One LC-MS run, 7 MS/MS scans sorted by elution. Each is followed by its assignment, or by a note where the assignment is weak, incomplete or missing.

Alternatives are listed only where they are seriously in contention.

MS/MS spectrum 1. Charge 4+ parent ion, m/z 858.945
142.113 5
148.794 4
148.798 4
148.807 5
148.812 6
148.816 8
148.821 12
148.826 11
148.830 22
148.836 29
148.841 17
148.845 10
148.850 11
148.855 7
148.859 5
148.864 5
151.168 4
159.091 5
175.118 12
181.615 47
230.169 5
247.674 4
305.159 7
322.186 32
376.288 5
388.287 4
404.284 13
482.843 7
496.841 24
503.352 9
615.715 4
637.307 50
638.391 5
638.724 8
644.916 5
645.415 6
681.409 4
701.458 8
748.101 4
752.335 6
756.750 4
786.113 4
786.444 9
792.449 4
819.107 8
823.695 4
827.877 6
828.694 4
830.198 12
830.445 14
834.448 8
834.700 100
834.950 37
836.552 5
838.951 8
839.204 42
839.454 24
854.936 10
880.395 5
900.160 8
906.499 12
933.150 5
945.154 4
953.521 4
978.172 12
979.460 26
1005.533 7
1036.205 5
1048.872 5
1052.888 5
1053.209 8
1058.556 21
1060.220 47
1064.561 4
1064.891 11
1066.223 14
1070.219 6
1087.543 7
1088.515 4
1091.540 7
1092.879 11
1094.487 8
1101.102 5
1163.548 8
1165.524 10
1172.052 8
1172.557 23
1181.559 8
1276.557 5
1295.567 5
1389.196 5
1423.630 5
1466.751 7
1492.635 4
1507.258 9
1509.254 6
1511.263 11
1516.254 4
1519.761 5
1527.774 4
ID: (tmtpro)-VVGK(tmtpro)PAQLGT(ph)QRSQEADVQDWEFR, probability 0.55 or (tmtpro)-VVGK(tmtpro)PAQLGTQRS(ph)QEADVQDWEFR, probability 0.40
Peak assignments (first sequence): 175.118 y1, 322.186 y2, 637.307 y4, 752.335 y5, 880.395 y6, 979.460 y7, 1094.487 y8, 1165.524 y9, 404.284 b1, 503.352 b2, 496.841 b4++, 644.916 b7++, 701.458 b8++, 756.750 b15+++, 305.159 y2-NH3, 1276.557 y10-H2O, 1492.635 y12-NH3, 1172.052 y20-H3PO4++, 376.288 a1, 834.448 p-H3PO4++++, 159.091 Imm-W, 645.415 b7++ iso1

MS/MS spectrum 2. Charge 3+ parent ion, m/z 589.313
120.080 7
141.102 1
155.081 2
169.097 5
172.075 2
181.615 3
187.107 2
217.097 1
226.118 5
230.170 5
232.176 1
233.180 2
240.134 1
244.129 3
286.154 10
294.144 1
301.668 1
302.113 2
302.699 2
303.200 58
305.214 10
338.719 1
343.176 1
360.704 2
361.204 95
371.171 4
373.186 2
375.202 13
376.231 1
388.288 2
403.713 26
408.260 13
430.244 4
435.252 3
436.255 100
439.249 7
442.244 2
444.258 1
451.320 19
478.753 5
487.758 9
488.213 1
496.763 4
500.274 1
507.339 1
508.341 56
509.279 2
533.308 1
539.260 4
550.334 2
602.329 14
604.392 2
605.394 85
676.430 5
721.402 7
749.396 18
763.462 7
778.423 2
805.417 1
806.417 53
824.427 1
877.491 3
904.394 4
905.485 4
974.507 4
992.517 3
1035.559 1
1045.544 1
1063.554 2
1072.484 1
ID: (tmtpro)-MPS(ph)FGVSAPGK(tmtpro), probability 0.99
Peak assignments: 451.320 y1, 508.341 y2, 605.394 y3, 303.200 y3++, 676.430 y4, 338.719 y4++, 763.462 y5, 436.255 b1, 533.308 b2, 904.394 b5, 602.329 b3-H3PO4, 749.396 b4-H3PO4, 806.417 b5-H3PO4, 905.485 b6-H3PO4, 992.517 b7-H3PO4, 1072.484 b7-H2O, 1063.554 b8-H3PO4, 408.260 a1, 141.102 int(AP-CO), 155.081 int(PG), 169.097 int(AP), 187.107 int(VS), 226.118 int(APG), 244.129 int(GVS), 120.080 Imm-F, 305.214 whole tag

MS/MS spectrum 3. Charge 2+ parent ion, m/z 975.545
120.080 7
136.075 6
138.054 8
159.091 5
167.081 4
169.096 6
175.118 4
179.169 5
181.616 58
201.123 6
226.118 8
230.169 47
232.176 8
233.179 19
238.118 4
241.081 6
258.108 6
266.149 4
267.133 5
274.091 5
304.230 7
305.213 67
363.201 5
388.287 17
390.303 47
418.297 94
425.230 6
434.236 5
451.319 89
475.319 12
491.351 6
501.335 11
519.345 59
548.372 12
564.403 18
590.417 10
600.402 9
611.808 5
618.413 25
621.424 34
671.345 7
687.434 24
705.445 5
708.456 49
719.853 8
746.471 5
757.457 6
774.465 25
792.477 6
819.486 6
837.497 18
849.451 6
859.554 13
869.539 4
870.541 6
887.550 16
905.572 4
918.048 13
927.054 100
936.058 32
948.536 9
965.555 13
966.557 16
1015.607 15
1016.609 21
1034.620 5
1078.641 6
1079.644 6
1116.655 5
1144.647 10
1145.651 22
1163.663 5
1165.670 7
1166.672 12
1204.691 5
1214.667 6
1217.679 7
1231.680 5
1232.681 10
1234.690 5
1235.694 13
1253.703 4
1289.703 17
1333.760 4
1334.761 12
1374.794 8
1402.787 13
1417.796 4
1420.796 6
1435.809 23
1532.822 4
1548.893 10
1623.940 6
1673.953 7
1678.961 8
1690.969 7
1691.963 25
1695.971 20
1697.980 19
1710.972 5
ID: (tmtpro)-LTVSS(ph)LQESGLK(tmtpro), probability 0.65 or (tmtpro)-LTVS(ph)SLQESGLK(tmtpro), probability 0.35
Peak assignments (first sequence): 451.319 y1, 564.403 y2, 621.424 y3, 708.456 y4, 837.497 y5, 965.555 y6, 1078.641 y7, 418.297 b1, 519.345 b2, 618.413 b3, 705.445 b4, 819.486 y5-H2O, 948.536 y6-NH3, 1234.690 y9-H3PO4, 1333.760 y10-H3PO4, 501.335 b2-H2O, 600.402 b3-H2O, 687.434 b4-H2O, 774.465 b5-H3PO4, 887.550 b6-H3PO4, 1015.607 b7-H3PO4, 1144.647 b8-H3PO4, 1231.680 b9-H3PO4, 390.303 a1, 491.351 a2, 590.417 a3, 201.123 int(TV), 258.108 int(QE), 305.213 whole tag, 1079.644 y7 iso1

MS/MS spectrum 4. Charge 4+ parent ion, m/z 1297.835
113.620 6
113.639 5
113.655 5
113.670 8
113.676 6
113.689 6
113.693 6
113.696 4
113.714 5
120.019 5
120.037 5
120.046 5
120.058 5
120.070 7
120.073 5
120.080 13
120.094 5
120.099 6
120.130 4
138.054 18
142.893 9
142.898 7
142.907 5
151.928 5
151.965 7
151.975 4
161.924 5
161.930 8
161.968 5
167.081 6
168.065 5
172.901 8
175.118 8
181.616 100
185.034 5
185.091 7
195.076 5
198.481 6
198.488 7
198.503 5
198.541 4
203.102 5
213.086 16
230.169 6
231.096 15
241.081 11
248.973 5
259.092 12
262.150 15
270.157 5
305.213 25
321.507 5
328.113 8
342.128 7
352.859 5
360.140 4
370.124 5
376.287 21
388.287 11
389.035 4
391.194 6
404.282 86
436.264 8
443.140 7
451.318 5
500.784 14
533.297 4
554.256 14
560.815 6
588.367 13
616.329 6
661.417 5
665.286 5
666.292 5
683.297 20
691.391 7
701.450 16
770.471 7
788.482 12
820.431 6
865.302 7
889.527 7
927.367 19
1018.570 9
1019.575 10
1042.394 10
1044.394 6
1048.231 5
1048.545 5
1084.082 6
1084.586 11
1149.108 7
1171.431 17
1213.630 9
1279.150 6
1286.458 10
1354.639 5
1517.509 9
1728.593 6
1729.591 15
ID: (tmtpro)-VPSISTETEEEEVK(tmtpro)EEETETSDLFLPDDDDEDEDEYESR, probability 0.90
Peak assignments: 175.118 y1, 262.150 y2, 391.194 y3, 554.256 y4, 683.297 y5, 927.367 y7, 1042.394 y8, 1171.431 y9, 1286.458 y10, 1728.593 y14, 404.282 b1, 588.367 b3, 701.450 b4, 788.482 b5, 889.527 b6, 1018.570 b7, 1084.082 b14++, 665.286 y5-H2O, 770.471 b5-H2O, 376.287 a1, 328.113 int(PDD), 342.128 int(ETE-H2O), 360.140 int(ETE), 443.140 int(PDDD), 661.417 int(EVK(tmtpro)), 691.391 int(K(tmtpro)EE), 820.431 int(K(tmtpro)EEE), 120.080 Imm-F, 305.213 whole tag, 1019.575 b7 iso1, 1084.586 b14++ iso1

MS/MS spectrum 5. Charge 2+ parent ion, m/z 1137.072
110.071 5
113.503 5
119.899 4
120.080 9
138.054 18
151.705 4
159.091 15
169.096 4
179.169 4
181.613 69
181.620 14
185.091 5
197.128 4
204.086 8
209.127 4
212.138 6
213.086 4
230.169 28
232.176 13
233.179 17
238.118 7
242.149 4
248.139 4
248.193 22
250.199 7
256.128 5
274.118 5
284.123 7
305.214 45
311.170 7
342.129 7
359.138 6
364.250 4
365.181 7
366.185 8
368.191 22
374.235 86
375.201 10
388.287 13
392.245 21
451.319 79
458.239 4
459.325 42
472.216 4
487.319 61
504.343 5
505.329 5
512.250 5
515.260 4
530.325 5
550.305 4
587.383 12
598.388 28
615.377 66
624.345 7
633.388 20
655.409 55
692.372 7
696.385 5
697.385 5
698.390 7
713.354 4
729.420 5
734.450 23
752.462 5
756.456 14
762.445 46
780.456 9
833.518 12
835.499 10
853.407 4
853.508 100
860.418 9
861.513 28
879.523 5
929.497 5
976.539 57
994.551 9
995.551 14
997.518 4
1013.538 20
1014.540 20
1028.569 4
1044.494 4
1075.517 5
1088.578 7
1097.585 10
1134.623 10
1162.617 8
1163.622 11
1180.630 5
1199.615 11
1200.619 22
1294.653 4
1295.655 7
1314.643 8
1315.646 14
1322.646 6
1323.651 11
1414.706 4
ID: (tmtpro)-S(ph)IQFVDWC(cam)PTGFK(tmtpro), probability 0.99
Peak assignments: 451.319 y1, 598.388 y2, 655.409 y3, 756.456 y4, 853.508 y5, 1013.538 y6, 1199.615 y7, 1314.643 y8, 472.216 b1, 713.354 b3, 860.418 b4, 835.499 y5-H2O, 487.319 b2-H3PO4, 615.377 b3-H3PO4, 762.445 b4-H3PO4, 861.513 b5-H3PO4, 976.539 b6-H3PO4, 1162.617 b7-H3PO4, 1322.646 b8-H3PO4, 238.118 int(PTG-H2O), 242.149 int(IQ), 256.128 int(PTG), 359.138 int(C(cam)PT), 375.201 int(QFV), 120.080 Imm-F, 159.091 Imm-W, 305.214 whole tag, 1014.540 y6 iso1, 1163.622 b7-H3PO4 iso1

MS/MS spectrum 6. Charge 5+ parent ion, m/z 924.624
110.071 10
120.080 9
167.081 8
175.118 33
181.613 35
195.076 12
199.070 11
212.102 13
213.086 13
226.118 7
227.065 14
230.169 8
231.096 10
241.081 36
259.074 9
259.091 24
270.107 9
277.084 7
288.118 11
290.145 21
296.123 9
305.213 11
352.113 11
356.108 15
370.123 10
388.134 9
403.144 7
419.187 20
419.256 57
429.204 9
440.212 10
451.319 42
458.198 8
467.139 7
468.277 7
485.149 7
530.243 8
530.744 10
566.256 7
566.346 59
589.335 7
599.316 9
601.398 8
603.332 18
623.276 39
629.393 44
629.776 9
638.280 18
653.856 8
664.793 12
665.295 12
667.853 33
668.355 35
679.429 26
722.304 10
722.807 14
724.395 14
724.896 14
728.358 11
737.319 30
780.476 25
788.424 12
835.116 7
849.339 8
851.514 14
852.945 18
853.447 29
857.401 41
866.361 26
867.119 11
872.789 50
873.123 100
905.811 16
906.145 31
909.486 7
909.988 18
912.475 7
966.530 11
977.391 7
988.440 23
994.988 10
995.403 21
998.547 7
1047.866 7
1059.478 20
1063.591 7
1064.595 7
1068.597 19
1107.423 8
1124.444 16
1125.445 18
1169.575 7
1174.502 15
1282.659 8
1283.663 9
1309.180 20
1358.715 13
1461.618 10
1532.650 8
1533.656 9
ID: (tmtpro)-NPLPNIDHELQELLIDRGEDVPS(ph)EEEEEEENGFEDR, probability 0.99
Peak assignments: 175.118 y1, 290.145 y2, 419.187 y3, 566.256 y4, 623.276 y5, 737.319 y6, 866.361 y7, 995.403 y8, 1124.444 y9, 419.256 b1, 629.393 b3, 1068.597 b7, 603.332 b8++, 667.853 b9++, 724.395 b10++, 788.424 b11++, 852.945 b12++, 909.486 b13++, 872.789 b20+++, 905.811 b21+++, 849.339 y7-NH3, 977.391 y8-H2O, 1107.423 y9-NH3, 601.398 a3, 370.123 int(EEE-H2O), 388.134 int(EEE), 440.212 int(PNID), 458.198 int(DRGE), 110.071 Imm-H, 120.080 Imm-F, 305.213 whole tag, 668.355 b9++ iso1, 724.896 b10++ iso1, 853.447 b12++ iso1, 873.123 b20+++ iso1, 906.145 b21+++ iso1, 1125.445 y9 iso1

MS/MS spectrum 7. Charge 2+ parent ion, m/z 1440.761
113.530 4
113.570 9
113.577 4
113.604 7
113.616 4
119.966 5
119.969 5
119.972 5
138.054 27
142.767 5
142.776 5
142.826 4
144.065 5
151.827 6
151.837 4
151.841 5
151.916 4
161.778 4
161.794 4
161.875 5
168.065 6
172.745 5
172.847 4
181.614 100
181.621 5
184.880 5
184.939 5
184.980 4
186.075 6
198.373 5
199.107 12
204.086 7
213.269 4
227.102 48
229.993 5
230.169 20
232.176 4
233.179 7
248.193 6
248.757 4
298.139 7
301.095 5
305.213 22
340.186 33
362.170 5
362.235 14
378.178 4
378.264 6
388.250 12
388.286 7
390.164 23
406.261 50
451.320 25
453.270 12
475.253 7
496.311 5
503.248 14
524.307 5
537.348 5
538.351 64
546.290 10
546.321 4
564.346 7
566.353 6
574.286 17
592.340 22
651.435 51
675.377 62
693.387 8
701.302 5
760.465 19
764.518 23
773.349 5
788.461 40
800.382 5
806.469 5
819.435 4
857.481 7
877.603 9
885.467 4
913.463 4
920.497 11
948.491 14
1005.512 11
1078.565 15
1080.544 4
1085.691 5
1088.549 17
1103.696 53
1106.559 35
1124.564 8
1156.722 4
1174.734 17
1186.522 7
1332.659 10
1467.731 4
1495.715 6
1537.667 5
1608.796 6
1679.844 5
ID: (tmtpro)-TWT(ph)LC(cam)GTPEYLAPEIILSK(tmtpro), probability 0.95
Peak assignments: 451.320 y1, 538.351 y2, 651.435 y3, 764.518 y4, 877.603 y5, 1103.696 y7, 1174.734 y8, 406.261 b1, 592.340 b2, 773.349 b3, 1085.691 y7-H2O, 1156.722 y8-H2O, 675.377 b3-H3PO4, 788.461 b4-H3PO4, 948.491 b5-H3PO4, 1005.512 b6-H3PO4, 1106.559 b7-H3PO4, 1186.522 b7-H2O, 1332.659 b9-H3PO4, 1495.715 b10-H3PO4, 1608.796 b11-H3PO4, 1679.844 b12-H3PO4, 378.264 a1, 564.346 a2, 199.107 int(TP), 227.102 int(PE), 298.139 int(APE), 340.186 int(PEI), 390.164 int(PEY), 453.270 int(PEII), 503.248 int(PEYL), 566.353 int(PEIIL), 574.286 int(PEYLA), 305.213 whole tag

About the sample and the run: Biological source: Homo sapiens. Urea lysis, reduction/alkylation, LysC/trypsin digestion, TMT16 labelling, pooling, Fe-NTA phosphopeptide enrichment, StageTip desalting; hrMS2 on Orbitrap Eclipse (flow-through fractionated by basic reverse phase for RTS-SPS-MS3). Recorded for this sample: strain: RPE1; material: cells; tmt mix: wild type and Cdh1 mutant, barasertib and untreated. The digestion used trypsin. Instrument: Orbitrap Eclipse, HCD.